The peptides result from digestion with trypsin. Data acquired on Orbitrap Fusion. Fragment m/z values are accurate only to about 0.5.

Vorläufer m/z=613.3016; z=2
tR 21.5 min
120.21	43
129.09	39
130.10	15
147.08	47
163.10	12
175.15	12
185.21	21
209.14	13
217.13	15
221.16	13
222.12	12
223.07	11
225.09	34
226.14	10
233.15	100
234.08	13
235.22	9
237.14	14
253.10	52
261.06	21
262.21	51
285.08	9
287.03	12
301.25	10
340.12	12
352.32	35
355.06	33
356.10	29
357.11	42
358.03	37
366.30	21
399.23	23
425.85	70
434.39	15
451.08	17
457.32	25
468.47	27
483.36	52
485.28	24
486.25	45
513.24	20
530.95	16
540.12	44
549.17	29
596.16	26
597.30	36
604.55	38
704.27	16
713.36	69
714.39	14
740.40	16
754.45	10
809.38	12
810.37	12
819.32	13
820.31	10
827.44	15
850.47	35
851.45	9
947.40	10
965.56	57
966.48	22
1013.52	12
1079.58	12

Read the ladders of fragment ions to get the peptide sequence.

From precursor m/z 613.3016 and charge 2+, the neutral mass comes to 1224.589 Da.

y series read C-terminus first; origin at water plus a proton (19.018):
y1 147.08: +128.06 = K/Q
y2 262.21: +115.13 = D
y3 399.23: +137.02 = H
y4 486.25: +87.02 = S
y6 713.36: +227.11 = a gap consistent with A + R, or K/Q + V, or L/I + N
y7 850.47: +137.11 = H
y8 965.56: +115.09 = D
Subtracting the last y ion from MH+: 260.04 = a gap consistent with E + M, or F + L/I, or L/I + M(+15.99), or P + Y

b series | from N-terminus | start H+ (1.007):
b2 261.06: +260.05 = a gap consistent with E + M, or F + L/I, or L/I + M(+15.99), or P + Y
b4 513.24: +252.18 = a gap consistent with D + H
b6 740.40: +227.16 = a gap consistent with A + R, or K/Q + V, or L/I + N
b7 827.44: +87.04 = S
b9 1079.58: +252.14 = a gap consistent with D + H
Last b ion to whole peptide (MH+, less water): 128.01 = K/Q

Putting the steps together: <260.05>DH<227.16>SHD(K/Q). This is not a full sequence.

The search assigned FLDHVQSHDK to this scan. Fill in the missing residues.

FL weighs 260.152, for the gap of 260.05.
VQ weighs 227.127, for the gap of 227.16.
The whole peptide comes to 1224.589 Da, against 1224.589 measured.

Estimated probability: 0.99
Identified fragments: 129.09 -> y1-18 | 147.08 -> y1 | 233.15 -> a2 | 261.06 -> b2 | 262.21 -> y2 | 357.11 -> y6^2+ | 399.23 -> y3 | 425.85 -> y7^2+ | 483.36 -> y8^2+ | 485.28 -> a4 | 486.25 -> y4 | 513.24 -> b4 | 604.55 -> precursor-18^2+ | 713.36 -> y6 | 714.39 -> y6 iso1 | 740.40 -> b6 | 809.38 -> b7-18 | 827.44 -> b7 | 850.47 -> y7 | 851.45 -> y7 iso1 | 947.40 -> b8-17 or y8-18 | 965.56 -> y8 | 966.48 -> y8 iso1 | 1079.58 -> b9